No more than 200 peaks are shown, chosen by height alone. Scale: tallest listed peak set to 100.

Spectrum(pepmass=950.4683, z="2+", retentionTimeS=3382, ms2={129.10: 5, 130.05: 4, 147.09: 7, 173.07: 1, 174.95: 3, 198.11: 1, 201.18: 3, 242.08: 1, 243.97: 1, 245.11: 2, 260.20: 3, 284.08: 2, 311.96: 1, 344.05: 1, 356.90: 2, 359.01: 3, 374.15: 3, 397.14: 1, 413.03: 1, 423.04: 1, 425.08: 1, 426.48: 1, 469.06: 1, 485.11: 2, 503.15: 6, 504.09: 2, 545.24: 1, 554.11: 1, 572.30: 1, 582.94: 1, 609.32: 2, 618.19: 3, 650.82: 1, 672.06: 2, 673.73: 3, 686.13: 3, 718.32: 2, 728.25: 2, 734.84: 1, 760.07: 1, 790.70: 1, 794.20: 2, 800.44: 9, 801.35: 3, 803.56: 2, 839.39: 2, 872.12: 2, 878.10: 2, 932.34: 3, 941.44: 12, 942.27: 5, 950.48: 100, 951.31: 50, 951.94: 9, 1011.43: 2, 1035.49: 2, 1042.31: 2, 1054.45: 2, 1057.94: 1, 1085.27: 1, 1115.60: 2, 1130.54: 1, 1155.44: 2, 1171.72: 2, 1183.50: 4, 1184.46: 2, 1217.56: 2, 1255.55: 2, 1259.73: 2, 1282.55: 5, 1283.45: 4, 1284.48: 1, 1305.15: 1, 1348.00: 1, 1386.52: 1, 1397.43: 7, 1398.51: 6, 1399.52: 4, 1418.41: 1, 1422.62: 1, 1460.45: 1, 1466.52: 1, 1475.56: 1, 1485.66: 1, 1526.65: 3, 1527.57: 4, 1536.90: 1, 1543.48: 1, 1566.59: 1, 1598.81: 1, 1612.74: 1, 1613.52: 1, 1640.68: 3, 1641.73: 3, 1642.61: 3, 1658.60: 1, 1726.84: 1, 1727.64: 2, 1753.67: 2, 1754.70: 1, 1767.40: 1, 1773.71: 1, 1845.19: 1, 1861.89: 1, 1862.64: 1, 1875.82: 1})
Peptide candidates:
1) (-17.03)-QLAEEEGTRSVVDENIK (confidence 99%)
Modifications: cyclisation to pyroglutamate on the N-terminus | Error: -0.1 ppm | Share of listed intensity explained: 22% | Bond coverage: 9 of 16 | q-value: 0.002 | Measured neutral mass: 1898.922 Da | Order not fixed by the main ion series: Q1-E4, G7-V11
Labelled peaks:
- y1-H2O, 129.10
- y1, 147.09
- y2-H2O, 242.08
- y2, 260.20
- y3, 374.15
- a4, 397.14
- b4, 425.08
- y4, 503.15
- y4 iso1, 504.09
- b5, 554.11
- y11 2+, 609.32
- y5, 618.19
- y12 2+, 673.73
- p-H2O 2+, 941.44
- b11, 1183.50
- b11 iso1, 1184.46
- y11, 1217.56
- b12, 1282.55
- b12 iso1, 1283.45
- y13, 1475.56
- b14, 1526.65
- a15, 1612.74
- b15, 1640.68
- b15 iso1, 1641.73
- y15-NH3, 1658.60
- b16, 1753.67
- b16 iso1, 1754.70

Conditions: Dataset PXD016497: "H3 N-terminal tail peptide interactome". Source organism: Xenopus laevis. Sample details: material: egg extract; extract: biotinylated H3.3 N-terminal tail peptide pull-down, streptavidin beads. Proteins were digested with trypsin. The peptide ions were fragmented by HCD; the mass spectrometer was Orbitrap Fusion. Expect fragment mass errors of up to 0.5 m/z.